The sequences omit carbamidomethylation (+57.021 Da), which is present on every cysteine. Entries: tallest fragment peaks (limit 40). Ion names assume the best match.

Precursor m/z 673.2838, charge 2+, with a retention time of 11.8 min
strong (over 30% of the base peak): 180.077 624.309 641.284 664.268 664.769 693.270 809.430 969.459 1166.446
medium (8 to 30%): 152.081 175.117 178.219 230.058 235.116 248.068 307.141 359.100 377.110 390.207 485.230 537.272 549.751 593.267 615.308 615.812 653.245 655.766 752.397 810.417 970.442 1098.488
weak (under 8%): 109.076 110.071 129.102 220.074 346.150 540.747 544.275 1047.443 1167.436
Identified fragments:
- y1, 175.117
- a2, 220.074
- b2-H2O, 230.058
- b2, 248.068
- CGK internal, 346.150
- b3-H2O, 359.100
- b3, 377.110
- y3, 390.207
- y8++, 485.230
- y4, 537.272
- y9-H2O++, 540.747
- y9++, 549.751
- y10++, 593.267
- y5, 624.309
- precursor-H2O++, 664.268
- precursor-NH3++, 664.769
- y6, 752.397
- y7, 809.430
- y8, 969.459
- y9, 1098.488
First choice: CSECGKSFSQR (prob. 99%)
Mods: only the fixed ones
Precursor mass error: -1.5 ppm
Explained intensity: 61%
Stretches of unproven order: S9-Q10

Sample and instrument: Sample conditions: run type: standard; material: synthetic tryptic peptide pool. Acquisition details: instrument Orbitrap Fusion ETD, fragmentation HCD. Origin: chemical peptide synthesis.